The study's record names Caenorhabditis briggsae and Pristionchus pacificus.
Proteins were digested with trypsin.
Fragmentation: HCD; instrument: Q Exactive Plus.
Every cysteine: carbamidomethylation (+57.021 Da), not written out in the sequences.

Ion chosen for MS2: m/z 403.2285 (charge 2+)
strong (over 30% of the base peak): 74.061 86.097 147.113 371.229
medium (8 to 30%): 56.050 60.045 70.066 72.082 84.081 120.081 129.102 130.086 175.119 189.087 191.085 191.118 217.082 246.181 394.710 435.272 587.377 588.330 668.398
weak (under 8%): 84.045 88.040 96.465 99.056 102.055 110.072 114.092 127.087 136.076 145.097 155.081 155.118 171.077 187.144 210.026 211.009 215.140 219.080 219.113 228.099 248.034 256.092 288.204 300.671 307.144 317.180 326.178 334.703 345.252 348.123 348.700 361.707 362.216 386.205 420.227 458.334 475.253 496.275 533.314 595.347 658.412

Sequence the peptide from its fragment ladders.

The precursor has m/z 403.2285 and charge 2+, which gives a neutral mass of 804.442 Da.

y ions: C-terminus first, starting mass water plus a proton (19.018):
y1 147.113: +128.095 = K
y2 246.181: +99.068 = V
y3 345.252: +99.071 = V
y4 458.334: +113.082 = L/I
y5 587.377: +129.043 = E
y6 658.412: +71.035 = A
Delta (MH+ - last y): 147.04 = M(+15.99)

Beginning at a proton (1.007), read the b ions from the N-terminus:
b2 219.080: +218.073 = a gap (could be A + M(+15.99), or M + S, in either order)
b3 348.123: +129.043 = E

Peptide match M(ox)AELVVK; calc. mass 804.442 Da. The ladders do not distinguish L from I.

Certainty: 99%
Peak annotations: 371.23 (prec-CH4SO 2+), 147.11 (y1), 86.10 (imm(L/I)), 129.10 (y1-H2O), 72.08 (imm(V)), 246.18 (y2), 130.09 (y1-NH3), 191.09 (a2), 84.08 (imm(K-NH3)), 587.38 (y5), 496.28 (b5-CH4SO), 658.41 (y6), 458.33 (y4), 219.08 (b2), 345.25 (y3), 84.05 (imm(E-H2O)), 102.06 (imm(E)), 595.35 (b6-CH4SO), 155.08 (b2-CH4SO), 348.12 (b3)